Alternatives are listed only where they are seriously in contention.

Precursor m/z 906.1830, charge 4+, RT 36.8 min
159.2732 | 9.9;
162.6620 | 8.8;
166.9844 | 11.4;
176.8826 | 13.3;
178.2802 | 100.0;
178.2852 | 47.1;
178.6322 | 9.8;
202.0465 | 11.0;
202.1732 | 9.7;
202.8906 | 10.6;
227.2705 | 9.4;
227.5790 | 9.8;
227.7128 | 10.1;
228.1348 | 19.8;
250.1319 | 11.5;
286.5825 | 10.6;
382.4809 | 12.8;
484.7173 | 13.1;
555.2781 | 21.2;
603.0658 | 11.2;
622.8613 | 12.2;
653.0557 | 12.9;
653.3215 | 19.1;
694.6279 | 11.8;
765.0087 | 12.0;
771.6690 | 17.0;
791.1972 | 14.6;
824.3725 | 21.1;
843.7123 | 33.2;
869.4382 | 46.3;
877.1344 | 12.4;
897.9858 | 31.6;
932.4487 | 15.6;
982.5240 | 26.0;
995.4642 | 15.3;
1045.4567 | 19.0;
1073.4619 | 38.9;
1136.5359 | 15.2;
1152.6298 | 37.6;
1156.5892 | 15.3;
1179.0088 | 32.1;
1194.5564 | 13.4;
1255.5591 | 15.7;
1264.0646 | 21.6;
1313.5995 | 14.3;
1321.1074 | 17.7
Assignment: DVHYSHYGRM(+15.99)C(+57.02)PIETPEGPNIGLINSLSSYAK
Assignment confidence: 90%
Molecular formula: C158H241N43O51S2
Theoretical neutral mass: 3620.7028 Da
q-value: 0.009
Observed mass: 3620.703 Da
Residues whose order the peaks leave open: D1-V2, H3-G18, P19-N20, N25-L27, S28-K32
Assignments: 555.28 y5, 869.44 y8, 982.52 y9, 1152.63 y11, 1136.54 y30^3+, 1073.46 b18^2+, 1179.01 b20^2+, 1264.06 b22^2+, 1255.56 b22-NH3^2+

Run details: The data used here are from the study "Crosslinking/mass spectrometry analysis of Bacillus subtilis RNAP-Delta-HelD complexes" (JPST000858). Recorded for this sample: organism: Bacillus subtilis; material: purified RNA polymerase complex; genotype: RNAP from helD and rpoE (delta) deletion strain; treatment: delta added; extract: SEC-enriched crosslinked peptides; fraction: SEC fraction 6. The protease here was trypsin. Spectra from Orbitrap Fusion Lumos.